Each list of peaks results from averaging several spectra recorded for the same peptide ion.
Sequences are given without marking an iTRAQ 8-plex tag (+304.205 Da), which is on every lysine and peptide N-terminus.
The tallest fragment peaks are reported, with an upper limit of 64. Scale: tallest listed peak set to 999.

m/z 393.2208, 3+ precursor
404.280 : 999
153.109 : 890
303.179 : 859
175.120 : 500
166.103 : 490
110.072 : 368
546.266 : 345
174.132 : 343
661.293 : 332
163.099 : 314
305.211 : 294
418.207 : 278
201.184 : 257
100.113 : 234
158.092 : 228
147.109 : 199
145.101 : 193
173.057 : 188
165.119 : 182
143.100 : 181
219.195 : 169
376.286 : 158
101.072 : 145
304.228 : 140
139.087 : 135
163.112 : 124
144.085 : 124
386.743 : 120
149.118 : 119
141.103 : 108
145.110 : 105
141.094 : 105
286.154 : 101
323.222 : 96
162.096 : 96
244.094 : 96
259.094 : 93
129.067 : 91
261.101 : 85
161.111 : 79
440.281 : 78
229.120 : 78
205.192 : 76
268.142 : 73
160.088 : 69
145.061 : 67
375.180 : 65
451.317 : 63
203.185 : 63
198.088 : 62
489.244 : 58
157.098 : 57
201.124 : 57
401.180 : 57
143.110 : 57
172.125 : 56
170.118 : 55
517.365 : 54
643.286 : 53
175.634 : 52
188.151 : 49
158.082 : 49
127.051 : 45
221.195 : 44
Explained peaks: {"y1-17": 158.092, "y1": 175.120, "internal-DGA": 244.094, "y3-17": 286.154, "y3": 303.179, "tag ion": 305.211, "a1": 376.286, "y4-17": 401.180, "b1": 404.280, "y4": 418.207, "y5": 489.244, "b2": 517.365, "y6": 546.266, "y7-18": 643.286, "y7": 661.293}
ID: VIDGADGAR
Chance of being right: 0.99
Close rivals: none
Mods: only the fixed ones
Elemental formula: C42[13C]7H84N15[15N]O17
Calculated mass: 1176.6406 Da
Bond coverage: 7 of 8
Source protein: Dihydrolipoyllysine-residue acetyltransferase component of pyruvate dehydrogenase complex (aceF, P06959)
Taxon: Escherichia coli

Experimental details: Source species: Escherichia coli. Precursor fragmentation: HCD.